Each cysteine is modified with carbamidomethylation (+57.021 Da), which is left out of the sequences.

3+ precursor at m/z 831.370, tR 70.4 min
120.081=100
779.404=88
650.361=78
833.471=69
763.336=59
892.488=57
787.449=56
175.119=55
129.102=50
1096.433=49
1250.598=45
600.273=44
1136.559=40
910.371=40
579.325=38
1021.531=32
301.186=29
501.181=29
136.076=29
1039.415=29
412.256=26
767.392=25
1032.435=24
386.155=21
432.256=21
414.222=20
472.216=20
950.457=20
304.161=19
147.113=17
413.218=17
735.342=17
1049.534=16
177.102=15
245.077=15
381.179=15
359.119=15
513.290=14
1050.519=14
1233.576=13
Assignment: (+43.01)-TADRQYMEGFNDELEAFKER
Estimated probability: 0.90
Elemental formula: C106H158N30O38S
Bonds covered: 10 of 19
From protein: Hsp90 co-chaperone Cdc37 (CDC37, Q16543)
Observed mass: 2491.088 Da
Stretches of unproven order: T1-F10
Annotation:
175.12 y1
304.16 y2
432.26 y3
579.33 y4
650.36 y5
779.40 y6
892.49 y7
1021.53 y8
1136.56 y9
1250.60 y10
1233.58 y10-NH3
245.08 internal DE
359.12 internal NDE
120.08 immonium F
136.08 immonium Y

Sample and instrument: organism=Homo sapiens. Conditions of this sample: clinical group: histologically normal; time: adult; material: frontal cortex; extract: basic reversed-phase peptide fractionation; method: basic reversed-phase fractionation, LTQ Orbitrap Elite; fraction: 11. Protease: trypsin. Fragmentation was carried out by HCD.